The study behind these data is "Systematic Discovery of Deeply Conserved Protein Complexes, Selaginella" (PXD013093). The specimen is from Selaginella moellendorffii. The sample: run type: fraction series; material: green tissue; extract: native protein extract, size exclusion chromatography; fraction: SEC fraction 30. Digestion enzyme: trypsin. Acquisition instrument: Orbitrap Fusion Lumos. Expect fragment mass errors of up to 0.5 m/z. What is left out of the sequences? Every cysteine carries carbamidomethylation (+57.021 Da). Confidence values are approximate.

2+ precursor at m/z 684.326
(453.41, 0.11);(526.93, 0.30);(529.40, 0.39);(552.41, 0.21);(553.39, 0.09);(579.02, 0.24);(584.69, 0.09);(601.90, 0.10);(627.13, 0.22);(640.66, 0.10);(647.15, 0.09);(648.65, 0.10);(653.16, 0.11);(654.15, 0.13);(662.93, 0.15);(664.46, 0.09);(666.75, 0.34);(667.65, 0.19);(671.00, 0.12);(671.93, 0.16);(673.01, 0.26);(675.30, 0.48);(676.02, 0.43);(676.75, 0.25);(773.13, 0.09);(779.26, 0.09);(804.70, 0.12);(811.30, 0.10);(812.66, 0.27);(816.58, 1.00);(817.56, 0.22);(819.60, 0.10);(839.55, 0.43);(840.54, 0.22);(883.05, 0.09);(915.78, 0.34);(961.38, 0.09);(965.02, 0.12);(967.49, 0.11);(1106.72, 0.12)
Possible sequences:
1. DTVHVGDDPVADK (very strong, 99%)
Chemical formula: C57H90N16O23; Monoisotopic mass: 1366.6365 Da; Backbone bonds with an ion: 6 of 12; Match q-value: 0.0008; Source protein: Haloacid dehalogenase-like hydrolase domain-containing protein 3 (SELMODRAFT_130737, D8RC78); Location: 167-179; Species: Selaginella moellendorffii; Observed mass: 1366.637 Da; Order not fixed by the main ion series: T2-V3, G6-D8, P9-A11, D12-K13
Fragment ions: 529.40 = y5 | 816.58 = y8 | 915.78 = y9 | 526.93 = y10++ | 627.13 = y12++ | 453.41 = b4 | 552.41 = b5 | 839.55 = b8 | 1106.72 = b11 | 675.30 = p-H2O++ | 553.39 = b5 M+1 | 817.56 = y8 M+1 | 840.54 = b8 M+1